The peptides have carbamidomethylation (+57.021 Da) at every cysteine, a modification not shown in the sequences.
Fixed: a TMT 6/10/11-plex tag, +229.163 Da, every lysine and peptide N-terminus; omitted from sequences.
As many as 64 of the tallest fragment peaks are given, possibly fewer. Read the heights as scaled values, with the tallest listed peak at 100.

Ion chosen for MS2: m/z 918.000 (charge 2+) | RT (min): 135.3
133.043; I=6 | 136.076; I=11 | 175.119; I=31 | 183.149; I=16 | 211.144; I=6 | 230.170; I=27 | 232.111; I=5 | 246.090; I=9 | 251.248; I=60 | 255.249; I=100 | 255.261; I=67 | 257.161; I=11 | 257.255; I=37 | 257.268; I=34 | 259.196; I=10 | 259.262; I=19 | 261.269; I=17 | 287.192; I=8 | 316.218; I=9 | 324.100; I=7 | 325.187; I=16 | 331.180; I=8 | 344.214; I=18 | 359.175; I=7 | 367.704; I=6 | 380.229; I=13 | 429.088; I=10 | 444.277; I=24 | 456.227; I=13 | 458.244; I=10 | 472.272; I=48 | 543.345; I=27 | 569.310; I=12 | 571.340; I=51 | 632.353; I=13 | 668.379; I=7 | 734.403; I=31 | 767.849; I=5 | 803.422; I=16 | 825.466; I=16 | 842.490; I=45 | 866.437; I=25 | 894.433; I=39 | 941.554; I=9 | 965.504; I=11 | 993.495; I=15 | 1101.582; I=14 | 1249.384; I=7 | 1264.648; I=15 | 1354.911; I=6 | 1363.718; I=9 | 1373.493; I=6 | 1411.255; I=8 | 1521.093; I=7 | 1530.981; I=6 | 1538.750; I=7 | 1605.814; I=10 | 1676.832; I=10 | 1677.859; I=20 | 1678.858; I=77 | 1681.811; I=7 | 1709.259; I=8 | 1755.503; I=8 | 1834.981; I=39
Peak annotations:
175.119  y1
632.353  y6
842.490  y8
941.554  y9
1101.582  y10
1264.648  y11
1363.718  y12
287.192  b1
344.214  b2
472.272  b3
571.340  b4
734.403  b5
894.433  b6
993.495  b7
257.161  y2-NH3
825.466  y8-NH3
259.196  a1
316.218  a2
444.277  a3
543.345  a4
866.437  a6
965.504  a7
1834.981  precursor
246.090  int. GGM
325.187  int. PIGG
359.175  int. IGGM
456.227  int. PIGGM
569.310  int. PIGGML
133.043  imm C(cam)
136.076  imm Y
230.170  whole tag
Likeliest peptide: GGQVYCVPIGGMLVR
Certainty: 0.99
Bond coverage: 9 of 14; Measured neutral mass: 1833.985 Da

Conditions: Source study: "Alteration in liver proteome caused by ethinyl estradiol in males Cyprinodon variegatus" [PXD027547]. The biological source of the sample is Cyprinodon variegatus. Recorded for this sample: run type: fraction series; material: liver; sex: male; TMT mix: 5 ethinyl estradiol 100 ng/L pools and 5 solvent control (DMSO) pools; time: 7 days exposure. Enzyme used for proteolysis: trypsin. Run on LTQ Orbitrap Elite.